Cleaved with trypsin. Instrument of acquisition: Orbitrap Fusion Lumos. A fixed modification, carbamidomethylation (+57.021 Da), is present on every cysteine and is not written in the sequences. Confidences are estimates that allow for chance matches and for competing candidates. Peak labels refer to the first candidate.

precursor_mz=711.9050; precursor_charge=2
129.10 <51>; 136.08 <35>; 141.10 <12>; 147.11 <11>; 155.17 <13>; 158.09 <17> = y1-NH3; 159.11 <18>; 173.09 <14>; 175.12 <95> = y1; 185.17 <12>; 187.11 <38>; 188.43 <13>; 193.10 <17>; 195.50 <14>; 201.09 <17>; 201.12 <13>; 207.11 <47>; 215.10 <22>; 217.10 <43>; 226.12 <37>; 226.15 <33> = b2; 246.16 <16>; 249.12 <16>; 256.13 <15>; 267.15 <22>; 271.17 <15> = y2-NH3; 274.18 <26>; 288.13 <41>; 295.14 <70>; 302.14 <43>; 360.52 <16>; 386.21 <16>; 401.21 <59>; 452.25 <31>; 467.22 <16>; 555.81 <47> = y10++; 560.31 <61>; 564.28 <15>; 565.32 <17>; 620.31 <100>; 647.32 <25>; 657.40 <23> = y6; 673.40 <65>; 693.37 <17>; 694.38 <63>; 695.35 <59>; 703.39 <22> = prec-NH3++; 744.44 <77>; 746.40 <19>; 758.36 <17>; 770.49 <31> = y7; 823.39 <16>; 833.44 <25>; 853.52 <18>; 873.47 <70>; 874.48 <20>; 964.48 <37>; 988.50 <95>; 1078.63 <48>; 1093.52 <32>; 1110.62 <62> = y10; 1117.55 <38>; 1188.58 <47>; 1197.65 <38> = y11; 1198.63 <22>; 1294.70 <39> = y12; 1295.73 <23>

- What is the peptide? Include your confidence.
  KPSPQDIAQAVLR (prob. 0.99)

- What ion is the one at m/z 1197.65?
  mz=1197.65; ion=y11; description=the last 11 residues (SPQDIAQAVLR), charge 1+

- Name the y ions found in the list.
  y1, y6, y7, y10, y11 and y12.

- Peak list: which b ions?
  b2.

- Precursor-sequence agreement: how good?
  The mass error is -2.5 ppm, as the calculated m/z is 711.9068.